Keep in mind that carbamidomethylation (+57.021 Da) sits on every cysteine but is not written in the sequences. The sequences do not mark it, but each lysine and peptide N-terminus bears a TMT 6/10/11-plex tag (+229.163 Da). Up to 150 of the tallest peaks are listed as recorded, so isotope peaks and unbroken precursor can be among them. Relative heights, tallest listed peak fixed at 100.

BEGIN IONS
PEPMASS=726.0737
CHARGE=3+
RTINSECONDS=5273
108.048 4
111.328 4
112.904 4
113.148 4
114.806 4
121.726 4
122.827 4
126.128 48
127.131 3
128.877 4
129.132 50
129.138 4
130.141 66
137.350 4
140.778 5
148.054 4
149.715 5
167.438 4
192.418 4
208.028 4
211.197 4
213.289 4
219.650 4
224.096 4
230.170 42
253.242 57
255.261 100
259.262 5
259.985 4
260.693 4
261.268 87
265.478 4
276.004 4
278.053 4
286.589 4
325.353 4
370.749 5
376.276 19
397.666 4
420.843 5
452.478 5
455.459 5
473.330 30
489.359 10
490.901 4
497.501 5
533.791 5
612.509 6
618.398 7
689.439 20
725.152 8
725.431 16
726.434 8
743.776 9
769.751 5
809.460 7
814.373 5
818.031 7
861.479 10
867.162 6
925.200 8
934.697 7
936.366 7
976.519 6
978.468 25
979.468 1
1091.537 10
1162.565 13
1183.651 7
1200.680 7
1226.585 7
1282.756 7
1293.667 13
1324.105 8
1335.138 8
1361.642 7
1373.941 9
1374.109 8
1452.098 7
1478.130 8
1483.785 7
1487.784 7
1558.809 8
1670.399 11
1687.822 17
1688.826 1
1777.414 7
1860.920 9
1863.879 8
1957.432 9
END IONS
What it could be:
1) KGQIEADDGDAEIK | very strong, 99%
Chemical formula: C85[13C]12H161N20[15N]3O32 | Calculated monoisotopic mass: 2175.1992 Da | Precursor error: +0.0 ppm | Cleavages seen: 8 of 13 | Measured neutral mass: 2175.199 Da | Order not fixed by the main ion series: K1-E5, G9-D10
Peak assignments:
ion	m/z
tag reporter	126.128
tag reporter	127.131
tag reporter	129.132
tag reporter	129.138
tag reporter	130.141
cleaved tag	230.170
y(1)+	376.276
y(2)+	489.359
y(3)+	618.398
y(4)+	689.439
y(6)+	861.479
y(7)+	976.519
y(8)+	1091.537
y(9)+	1162.565
b(7)-NH3+	1183.651
b(7)+	1200.680
b(10)+	1487.784
b(11)+	1558.809
b(12)+	1687.822
b(12)+ iso1	1688.826

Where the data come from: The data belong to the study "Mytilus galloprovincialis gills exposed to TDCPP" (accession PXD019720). This one is from Mytilus galloprovincialis. Digestion was done with trypsin. Acquisition was done on LTQ Orbitrap Elite.